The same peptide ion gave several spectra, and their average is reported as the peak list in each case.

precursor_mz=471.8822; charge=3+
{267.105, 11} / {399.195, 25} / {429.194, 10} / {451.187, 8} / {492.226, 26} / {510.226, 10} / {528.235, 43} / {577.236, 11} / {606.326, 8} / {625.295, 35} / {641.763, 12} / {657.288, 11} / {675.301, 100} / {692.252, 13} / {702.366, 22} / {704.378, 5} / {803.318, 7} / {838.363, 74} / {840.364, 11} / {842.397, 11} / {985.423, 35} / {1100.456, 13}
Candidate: LEADFYFEHDK
Match probability: 0.99
Close rivals: none found
Mods: none | Backbone bonds with an ion: 6 of 10 | Residues whose order the peaks leave open: L1-A3, H9-K11
Matched peaks:
675.301 → y5
838.363 → y6
528.235 → y4
985.423 → y7
399.195 → y3
1100.456 → y8
641.763 → y10-H2O^2
267.105 → EH internal
577.236 → YFEH internal
657.288 → y5-H2O
510.226 → y4-H2O
429.194 → b4

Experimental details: The sample was prepared from Zea mays. Fragmentation was carried out by CID.